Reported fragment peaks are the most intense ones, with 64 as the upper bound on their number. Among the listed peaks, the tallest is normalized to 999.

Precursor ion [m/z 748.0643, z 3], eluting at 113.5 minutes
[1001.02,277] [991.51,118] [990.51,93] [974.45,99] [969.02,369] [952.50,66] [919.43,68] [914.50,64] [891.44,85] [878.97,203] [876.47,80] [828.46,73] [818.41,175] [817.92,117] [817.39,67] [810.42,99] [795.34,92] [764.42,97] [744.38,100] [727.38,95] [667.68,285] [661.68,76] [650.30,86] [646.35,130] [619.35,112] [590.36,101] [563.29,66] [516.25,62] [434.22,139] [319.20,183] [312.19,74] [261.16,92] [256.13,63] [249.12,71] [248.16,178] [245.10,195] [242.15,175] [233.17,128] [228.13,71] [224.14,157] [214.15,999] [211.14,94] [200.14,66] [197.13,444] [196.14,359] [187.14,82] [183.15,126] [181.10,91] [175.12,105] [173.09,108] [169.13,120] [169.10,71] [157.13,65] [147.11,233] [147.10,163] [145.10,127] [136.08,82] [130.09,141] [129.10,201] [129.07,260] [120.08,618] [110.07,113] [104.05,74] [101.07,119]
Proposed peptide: QIPM[Oxidation]TQGIRPLDLLTDDATK
Assignment confidence: confident
Lower-ranked matches: n/a
Mods: oxidation on M4
Theoretical neutral mass: 2241.1675 Da
Mass error: +1.6 ppm
Explained intensity: 42%
Bonds covered: 11 of 19
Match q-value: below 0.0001
Precursor neutral mass: 2241.171 Da
Residues the ladder does not order: Q1-I2, G7-D12, T15-D16
Matched peaks: [(147.11, "y1+"), (248.16, "y2+"), (319.20, "y3+"), (434.22, "y4+"), (650.30, "y6+"), (876.47, "y8+"), (764.42, "y14++"), (828.46, "y15++"), (878.97, "y16++"), (952.50, "y17++"), (1001.02, "y18++"), (667.68, "y18+++"), (242.15, "b2+"), (129.10, "y1-H2O+"), (130.09, "y1-NH3+"), (969.02, "y18-CH4SO++"), (224.14, "b2-H2O+"), (101.07, "a1+"), (214.15, "a2+"), (104.05, "imm M")]

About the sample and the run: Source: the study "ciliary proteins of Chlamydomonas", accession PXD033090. The sample was taken from Chlamydomonas reinhardtii. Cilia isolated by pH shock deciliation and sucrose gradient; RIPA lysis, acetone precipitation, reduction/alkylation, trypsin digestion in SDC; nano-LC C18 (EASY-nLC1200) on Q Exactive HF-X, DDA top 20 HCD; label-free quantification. The peptides result from digestion with trypsin. Fragmentation | HCD.